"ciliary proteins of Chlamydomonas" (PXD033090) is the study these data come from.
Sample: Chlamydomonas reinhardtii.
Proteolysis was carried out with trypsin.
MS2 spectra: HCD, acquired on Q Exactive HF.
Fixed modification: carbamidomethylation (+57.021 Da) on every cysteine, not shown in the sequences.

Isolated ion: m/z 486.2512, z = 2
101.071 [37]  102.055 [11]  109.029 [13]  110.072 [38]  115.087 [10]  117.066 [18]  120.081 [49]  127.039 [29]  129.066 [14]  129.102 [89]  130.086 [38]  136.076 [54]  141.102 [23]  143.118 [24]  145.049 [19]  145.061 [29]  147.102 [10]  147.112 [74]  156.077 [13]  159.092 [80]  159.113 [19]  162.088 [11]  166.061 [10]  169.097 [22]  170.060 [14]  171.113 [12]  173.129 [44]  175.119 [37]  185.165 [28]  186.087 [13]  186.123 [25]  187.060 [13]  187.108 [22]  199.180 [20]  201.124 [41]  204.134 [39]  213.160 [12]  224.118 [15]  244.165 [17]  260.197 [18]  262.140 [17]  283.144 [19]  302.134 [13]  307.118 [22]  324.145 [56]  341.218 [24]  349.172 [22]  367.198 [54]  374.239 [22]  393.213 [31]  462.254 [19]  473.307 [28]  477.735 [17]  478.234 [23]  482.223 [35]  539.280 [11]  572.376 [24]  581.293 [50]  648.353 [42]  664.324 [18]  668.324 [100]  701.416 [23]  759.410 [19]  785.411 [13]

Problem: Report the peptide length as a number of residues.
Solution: Number of residues: 8.

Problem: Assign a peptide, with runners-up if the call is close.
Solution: WHSVLSDK
Est. probability: 99%

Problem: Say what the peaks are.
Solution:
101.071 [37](none)  102.055 [11](none)  109.029 [13](none)  110.072 [38](imm H)  115.087 [10](none)  117.066 [18](none)  120.081 [49](none)  127.039 [29](none)  129.066 [14](none)  129.102 [89](y1-H2O)  130.086 [38](y1-NH3)  136.076 [54](none)  141.102 [23](none)  143.118 [24](none)  145.049 [19](none)  145.061 [29](none)  147.102 [10](none)  147.112 [74](y1)  156.077 [13](none)  159.092 [80](imm W)  159.113 [19](none)  162.088 [11](none)  166.061 [10](none)  169.097 [22](none)  170.060 [14](none)  171.113 [12](none)  173.129 [44](none)  175.119 [37](none)  185.165 [28](none)  186.087 [13](none)  186.123 [25](none)  187.060 [13](none)  187.108 [22](none)  199.180 [20](none)  201.124 [41](none)  204.134 [39](none)  213.160 [12](none)  224.118 [15](none)  244.165 [17](none)  260.197 [18](none)  262.140 [17](y2)  283.144 [19](none)  302.134 [13](none)  307.118 [22](none)  324.145 [56](b2)  341.218 [24](none)  349.172 [22](y3)  367.198 [54](none)  374.239 [22](none)  393.213 [31](y7^2)  462.254 [19](y4)  473.307 [28](none)  477.735 [17](parent-NH3^2)  478.234 [23](none)  482.223 [35](none)  539.280 [11](none)  572.376 [24](none)  581.293 [50](none)  648.353 [42](y6)  664.324 [18](none)  668.324 [100](none)  701.416 [23](none)  759.410 [19](none)  785.411 [13](y7)